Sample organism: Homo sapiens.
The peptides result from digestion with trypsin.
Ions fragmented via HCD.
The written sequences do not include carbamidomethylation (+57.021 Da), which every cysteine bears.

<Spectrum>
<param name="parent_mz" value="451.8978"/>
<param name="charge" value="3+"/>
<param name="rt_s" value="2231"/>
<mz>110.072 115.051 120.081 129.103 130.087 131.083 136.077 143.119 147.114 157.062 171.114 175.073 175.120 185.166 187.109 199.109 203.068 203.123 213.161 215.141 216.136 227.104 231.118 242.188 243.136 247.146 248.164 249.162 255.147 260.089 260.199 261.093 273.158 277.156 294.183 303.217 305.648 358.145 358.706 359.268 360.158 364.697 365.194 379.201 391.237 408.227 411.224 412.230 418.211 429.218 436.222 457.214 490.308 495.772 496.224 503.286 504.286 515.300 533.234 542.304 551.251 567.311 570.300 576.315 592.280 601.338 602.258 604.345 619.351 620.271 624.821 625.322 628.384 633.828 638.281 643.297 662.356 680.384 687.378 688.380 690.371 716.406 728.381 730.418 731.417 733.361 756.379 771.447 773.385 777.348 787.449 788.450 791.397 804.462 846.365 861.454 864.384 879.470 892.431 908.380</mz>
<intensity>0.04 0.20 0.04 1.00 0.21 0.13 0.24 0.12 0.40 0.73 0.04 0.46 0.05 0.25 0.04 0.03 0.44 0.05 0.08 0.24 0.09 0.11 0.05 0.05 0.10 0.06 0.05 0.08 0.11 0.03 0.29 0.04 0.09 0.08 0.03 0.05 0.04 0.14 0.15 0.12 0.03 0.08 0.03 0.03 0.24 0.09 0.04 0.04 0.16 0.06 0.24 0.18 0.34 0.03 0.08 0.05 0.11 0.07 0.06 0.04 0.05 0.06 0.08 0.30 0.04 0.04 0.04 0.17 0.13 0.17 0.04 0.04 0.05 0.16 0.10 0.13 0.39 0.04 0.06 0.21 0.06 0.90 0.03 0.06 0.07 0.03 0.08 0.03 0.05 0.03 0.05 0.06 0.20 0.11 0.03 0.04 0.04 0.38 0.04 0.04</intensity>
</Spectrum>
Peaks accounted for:
- 147.11: y1 +K
- 260.20: y2 +L
- 359.27: y3 +V
- 490.31: y4 +M
- 619.35: y5 +E
- 716.41: y6 +P
- 358.71: y6++
- 879.47: y7 +Y
- 504.29: y8++ +K
- 576.32: y10++ +GS
- 633.83: y11++ +D
- 203.07: b2 +SD
- 260.09: b3 +G
- 638.28: b6 +SKY
- 864.38: b8 +PE
- 129.10: y1-H2O
- 130.09: y1-NH3
- 242.19: y2-H2O
- 601.34: y5-H2O
- 861.45: y7-H2O
- 495.77: y8-NH3++
- 567.31: y10-H2O++
- 624.82: y11-H2O++
- 620.27: b6-H2O
- 846.37: b8-H2O
- 175.07: a2
- 255.15: internal GSK-H2O
- 273.16: internal GSK
- 358.15: internal PEM
- 379.20: internal SKY
- 436.22: internal GSKY
- 457.21: internal PEMV
- 570.30: internal PEMVL
- 136.08: imm Y
- 625.32: y11-H2O++ isotope
Leading candidate: SDGSKYPEMVLK
Estimated confidence: 99%
Modified residues: none
Calculated monoisotopic mass: 1352.6646 Da
Mass error: +5.1 ppm
Bond coverage: 11 of 11
Protein: Protocadherin gamma-B4 (PCDHGB4, Q9UN71)
Protein positions: 186-197
Organism: Homo sapiens
Order not fixed by the main ion series: none